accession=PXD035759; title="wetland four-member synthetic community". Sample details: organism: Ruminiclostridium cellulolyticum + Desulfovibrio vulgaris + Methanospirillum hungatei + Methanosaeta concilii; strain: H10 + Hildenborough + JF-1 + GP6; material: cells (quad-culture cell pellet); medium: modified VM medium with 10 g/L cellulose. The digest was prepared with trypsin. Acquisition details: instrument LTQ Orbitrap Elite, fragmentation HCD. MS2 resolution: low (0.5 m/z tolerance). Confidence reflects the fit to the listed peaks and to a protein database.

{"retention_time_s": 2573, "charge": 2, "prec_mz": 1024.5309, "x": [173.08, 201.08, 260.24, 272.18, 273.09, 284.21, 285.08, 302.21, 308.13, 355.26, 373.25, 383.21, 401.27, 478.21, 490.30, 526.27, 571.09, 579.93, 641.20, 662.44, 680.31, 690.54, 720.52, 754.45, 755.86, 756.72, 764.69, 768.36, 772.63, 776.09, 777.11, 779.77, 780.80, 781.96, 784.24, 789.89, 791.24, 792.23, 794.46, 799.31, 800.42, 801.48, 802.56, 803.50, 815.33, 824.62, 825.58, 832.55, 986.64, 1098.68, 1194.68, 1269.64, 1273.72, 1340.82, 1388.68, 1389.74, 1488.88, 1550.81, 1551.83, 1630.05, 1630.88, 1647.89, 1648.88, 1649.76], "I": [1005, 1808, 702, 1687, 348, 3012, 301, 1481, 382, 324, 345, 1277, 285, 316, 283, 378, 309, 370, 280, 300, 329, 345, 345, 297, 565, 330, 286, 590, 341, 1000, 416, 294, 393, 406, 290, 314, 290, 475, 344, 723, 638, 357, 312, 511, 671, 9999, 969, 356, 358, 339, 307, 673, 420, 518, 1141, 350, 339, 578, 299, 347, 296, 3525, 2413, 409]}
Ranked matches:
#1 TVTVPPLAGNSTFTTADDLK: 99%
Mods: none
Monoisotopic mass: 2047.0474 Da
Precursor error: -0.1 ppm
Intensity explained: 60%
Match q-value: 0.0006
Protein's organism: Ruminiclostridium cellulolyticum
Observed mass: 2047.047 Da
Order not shown by the fragments: T1-V2, P6-A8, G9-N10, S11-T14, T15-A16, L19-K20
Explained peaks: 260.24 -> y2 | 490.30 -> y4 | 662.44 -> y6 | 1098.68 -> y10 | 1269.64 -> y12 | 1550.81 -> y15 | 776.09 -> y15++ | 1647.89 -> y16 | 824.62 -> y16++ | 201.08 -> b2 | 302.21 -> b3 | 401.27 -> b4 | 1194.68 -> y11-H2O | 284.21 -> b3-H2O | 383.21 -> b4-H2O | 690.54 -> b7-H2O | 173.08 -> a2 | 373.25 -> a4 | 1551.83 -> y15 M+1 | 1648.88 -> y16 M+1